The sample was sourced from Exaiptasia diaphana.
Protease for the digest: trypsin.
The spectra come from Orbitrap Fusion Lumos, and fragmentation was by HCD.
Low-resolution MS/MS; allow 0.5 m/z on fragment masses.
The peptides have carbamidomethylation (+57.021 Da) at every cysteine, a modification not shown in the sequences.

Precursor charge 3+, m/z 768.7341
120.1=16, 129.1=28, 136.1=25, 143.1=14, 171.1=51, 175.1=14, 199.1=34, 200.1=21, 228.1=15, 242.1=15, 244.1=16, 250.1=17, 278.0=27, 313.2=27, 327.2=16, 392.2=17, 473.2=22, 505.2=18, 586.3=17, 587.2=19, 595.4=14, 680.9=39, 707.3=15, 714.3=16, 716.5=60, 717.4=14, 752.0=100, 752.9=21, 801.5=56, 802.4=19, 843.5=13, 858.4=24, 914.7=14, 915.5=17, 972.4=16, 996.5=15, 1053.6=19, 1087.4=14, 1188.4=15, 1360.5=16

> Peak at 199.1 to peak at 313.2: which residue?
The difference is 114.1, which corresponds to asparagine (N), residue mass 114.0.

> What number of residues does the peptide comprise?
Residues: 21.

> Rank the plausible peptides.
1. VVNYNLVAAGDTDEEKLLNAR [confident]

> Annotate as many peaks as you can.
752.0 -> y14^2; 716.5 -> y13^2; 801.5 -> y15^2; 171.1 -> a2; 680.9 -> y12^2; 199.1 -> b2; 313.2 -> b3; 136.1 -> immonium Y; 858.4 -> y16^2; 473.2 -> y4; 1053.6 -> y19^2; 586.3 -> y5; 1360.5 -> y12; 972.4 -> y8; 714.3 -> y6; 707.3 -> y13-H2O^2; 996.5 -> y18^2; 1188.4 -> y10; 228.1 -> y2-H2O; 1087.4 -> y9; 175.1 -> y1; 843.5 -> y7

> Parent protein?
Calponin-homology (CH) domain-containing protein (A0A913YPS9), residues 339 to 359.

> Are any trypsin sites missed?
Cleavage was missed after K16, for a total of 1.

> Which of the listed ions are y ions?
y1, y4, y5, y6, y7, y8, y9, y10, y12, y13, y14, y15, y16, y18 and y19.